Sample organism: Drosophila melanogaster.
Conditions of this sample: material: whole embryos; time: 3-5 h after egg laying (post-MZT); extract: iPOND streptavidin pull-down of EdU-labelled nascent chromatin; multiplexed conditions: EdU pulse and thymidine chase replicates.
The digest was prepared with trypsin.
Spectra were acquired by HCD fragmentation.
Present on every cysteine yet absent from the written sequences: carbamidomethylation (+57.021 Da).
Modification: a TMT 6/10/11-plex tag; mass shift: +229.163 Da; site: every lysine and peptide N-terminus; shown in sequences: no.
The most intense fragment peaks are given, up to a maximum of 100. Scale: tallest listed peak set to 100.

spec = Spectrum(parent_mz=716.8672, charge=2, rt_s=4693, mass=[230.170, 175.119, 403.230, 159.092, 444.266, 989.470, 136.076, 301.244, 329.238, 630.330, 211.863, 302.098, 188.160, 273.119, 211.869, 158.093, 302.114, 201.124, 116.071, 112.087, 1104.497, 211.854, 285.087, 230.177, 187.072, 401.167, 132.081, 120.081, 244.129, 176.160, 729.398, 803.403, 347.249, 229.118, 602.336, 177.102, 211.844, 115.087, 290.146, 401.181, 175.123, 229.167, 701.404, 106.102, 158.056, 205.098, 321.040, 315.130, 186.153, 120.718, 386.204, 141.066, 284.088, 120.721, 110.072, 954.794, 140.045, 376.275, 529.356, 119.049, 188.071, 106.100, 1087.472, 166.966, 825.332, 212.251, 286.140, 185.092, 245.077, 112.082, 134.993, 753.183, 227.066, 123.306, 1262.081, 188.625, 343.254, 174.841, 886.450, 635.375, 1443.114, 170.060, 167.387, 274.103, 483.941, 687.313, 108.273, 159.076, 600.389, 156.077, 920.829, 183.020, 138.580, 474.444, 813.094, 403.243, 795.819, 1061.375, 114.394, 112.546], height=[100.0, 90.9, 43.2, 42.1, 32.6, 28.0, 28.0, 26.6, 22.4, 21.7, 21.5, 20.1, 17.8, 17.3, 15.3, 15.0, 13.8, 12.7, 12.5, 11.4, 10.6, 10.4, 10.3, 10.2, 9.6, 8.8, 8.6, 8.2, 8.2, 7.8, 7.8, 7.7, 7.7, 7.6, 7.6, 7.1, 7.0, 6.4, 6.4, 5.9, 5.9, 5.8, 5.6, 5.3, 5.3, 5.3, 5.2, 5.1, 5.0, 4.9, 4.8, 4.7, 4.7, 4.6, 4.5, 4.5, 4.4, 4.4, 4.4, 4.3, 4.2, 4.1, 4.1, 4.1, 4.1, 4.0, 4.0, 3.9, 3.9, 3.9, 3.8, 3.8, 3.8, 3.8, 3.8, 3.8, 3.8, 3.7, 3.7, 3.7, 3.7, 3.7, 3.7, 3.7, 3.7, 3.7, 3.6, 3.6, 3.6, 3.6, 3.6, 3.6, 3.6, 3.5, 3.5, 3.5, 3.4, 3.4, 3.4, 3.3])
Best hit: VN[+0.9840]GEVWDLDR
Estimated probability: 99%
Next best: none in contention
Mods: deamidation on N2
Molecular formula: C60[13C]4H98N15[15N]O21
Calculated monoisotopic mass: 1431.7197 Da
Matched intensity: 55%
Bonds covered: 7 of 9
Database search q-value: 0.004
Protein match: threonine--tRNA ligase (ThrRS, Q8MRL7)
Position in protein: 148-157
Residues whose order the peaks leave open: G3-E4, W6-D7
Matched peaks: 112.087: R-NH3 immonium | 158.093: y1-NH3 | 159.092: W immonium | 175.119: y1 | 230.170: intact tag | 273.119: y2-NH3 | 284.088: internal N[+0.9840]GE-H2O | 286.140: internal GEV | 290.146: y2 | 301.244: a1 | 302.098: internal N[+0.9840]GE | 329.238: b1 | 386.204: y3-NH3 | 401.167: internal N[+0.9840]GEV | 401.181: internal VWD | 403.230: y3 | 444.266: b2 | 602.336: a4 | 630.330: b4 | 687.313: y5-NH3 | 701.404: a5 | 729.398: b5 | 803.403: y6 | 989.470: y8 | 1087.472: y9-NH3 | 1104.497: y9